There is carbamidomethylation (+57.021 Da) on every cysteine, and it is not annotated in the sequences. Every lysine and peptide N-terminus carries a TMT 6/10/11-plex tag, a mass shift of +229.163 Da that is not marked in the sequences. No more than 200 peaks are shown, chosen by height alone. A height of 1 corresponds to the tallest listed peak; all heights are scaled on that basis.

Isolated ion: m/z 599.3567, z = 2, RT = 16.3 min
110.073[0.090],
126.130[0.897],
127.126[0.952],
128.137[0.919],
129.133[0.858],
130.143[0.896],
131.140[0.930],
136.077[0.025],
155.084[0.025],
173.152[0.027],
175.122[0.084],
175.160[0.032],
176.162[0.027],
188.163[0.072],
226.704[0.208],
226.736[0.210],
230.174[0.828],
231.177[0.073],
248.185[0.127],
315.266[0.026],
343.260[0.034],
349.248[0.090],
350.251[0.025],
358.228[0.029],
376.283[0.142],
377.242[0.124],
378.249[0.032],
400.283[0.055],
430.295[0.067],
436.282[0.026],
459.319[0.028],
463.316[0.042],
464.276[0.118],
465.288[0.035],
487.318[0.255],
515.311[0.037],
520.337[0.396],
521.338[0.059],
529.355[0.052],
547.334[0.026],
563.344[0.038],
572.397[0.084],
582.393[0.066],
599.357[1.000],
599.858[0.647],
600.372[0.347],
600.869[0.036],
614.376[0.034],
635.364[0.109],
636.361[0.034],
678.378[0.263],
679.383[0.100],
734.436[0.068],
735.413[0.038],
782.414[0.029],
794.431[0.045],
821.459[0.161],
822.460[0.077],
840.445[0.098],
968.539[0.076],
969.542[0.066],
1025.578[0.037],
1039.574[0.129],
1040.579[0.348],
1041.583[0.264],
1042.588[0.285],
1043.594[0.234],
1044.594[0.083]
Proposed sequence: FSVDGSK [confident, 99%]
PTMs: only the fixed ones | Theoretical neutral mass: 1196.6807 Da | Precursor error: +15.2 ppm | Bond coverage: 6 of 6 | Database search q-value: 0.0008 | Measured neutral mass: 1196.699 Da | Order not fixed by the main ion series: none
Fragment ions: 376.283 [y1], 463.316 [y2], 520.337 [y3], 635.364 [y4], 734.436 [y5], 821.459 [y6], 377.242 [b1], 464.276 [b2], 563.344 [b3], 678.378 [b4], 735.413 [b5], 349.248 [a1], 436.282 [a2], 599.357 [precursor 2+], 230.174 [cleaved tag], 126.130 [tag reporter], 127.126 [tag reporter], 128.137 [tag reporter], 129.133 [tag reporter], 130.143 [tag reporter], 131.140 [tag reporter], 231.177 [cleaved tag M+1], 350.251 [a1 M+1], 378.249 [b1 M+1], 521.338 [y3 M+1], 599.858 [precursor 2+ M+1], 636.361 [y4 M+1], 679.383 [b4 M+1], 822.460 [y6 M+1]

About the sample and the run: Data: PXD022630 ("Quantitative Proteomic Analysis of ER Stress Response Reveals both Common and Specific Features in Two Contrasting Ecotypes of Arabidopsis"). Species of origin: Arabidopsis thaliana. Sample conditions: material: whole seedlings. Proteins were subjected to digestion with trypsin. MS/MS on Q Exactive, fragmentation by HCD.